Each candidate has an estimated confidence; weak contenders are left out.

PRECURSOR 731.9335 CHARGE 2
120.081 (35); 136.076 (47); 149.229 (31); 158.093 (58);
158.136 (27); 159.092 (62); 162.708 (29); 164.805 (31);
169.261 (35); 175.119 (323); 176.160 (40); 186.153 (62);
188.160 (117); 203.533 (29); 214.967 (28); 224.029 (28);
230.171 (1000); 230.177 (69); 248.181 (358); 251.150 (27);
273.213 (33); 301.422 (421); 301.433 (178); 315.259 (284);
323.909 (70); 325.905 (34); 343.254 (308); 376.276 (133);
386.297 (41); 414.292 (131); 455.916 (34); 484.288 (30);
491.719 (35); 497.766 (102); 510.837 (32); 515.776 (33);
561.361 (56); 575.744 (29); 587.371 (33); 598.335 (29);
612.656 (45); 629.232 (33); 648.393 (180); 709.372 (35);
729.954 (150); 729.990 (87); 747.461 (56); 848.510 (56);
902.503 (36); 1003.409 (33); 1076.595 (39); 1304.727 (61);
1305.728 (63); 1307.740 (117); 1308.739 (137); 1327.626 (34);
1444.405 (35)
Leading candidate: (tmt)-LAFSVTNNVIR
Posterior probability: 0.99
Modifications: a TMT 6/10/11-plex tag on the N-terminus | Formula: C63[13C]4H112N17[15N]O18 | Monoisotopic mass: 1461.8507 Da | Precursor mass error: +1.2 ppm | Intensity explained: 47% | Cleavages seen: 8 of 10 | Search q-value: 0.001 | Source protein: Nucleoporin NUP188 (Nup188, Q6ZQH8) | Residues: 816-826 | Taxon: Mus musculus | Observed mass: 1461.852 Da | Order taken from the database: V9-I10
Assigned peaks:
- cleaved tag, 230.171
- y(1), 175.119
- b(1), 343.254
- a(1), 315.259
- b(4), 648.393
- b(2), 414.292
- y(1)-NH3, 158.093
- b(3), 561.361
- b(6), 848.510
- b(5), 747.461
- a(2), 386.297
- b(8), 1076.595
- y(8), 902.503
- F immonium, 120.081
- y(4)-NH3, 484.288
- y(5)-NH3, 598.335

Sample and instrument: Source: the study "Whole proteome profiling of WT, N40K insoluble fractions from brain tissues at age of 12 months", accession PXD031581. In terms of species, the sample is from Mus musculus. Conditions of this sample: run type: fraction series; material: hippocampus; time: 12 months of age; extract: RIPA-insoluble fraction (8 M urea, 2% SDS); tmt mix: wild type and N40K transgenic; fraction: 32. Proteolysis was carried out with trypsin. Spectra were recorded on Q Exactive HF using HCD fragmentation.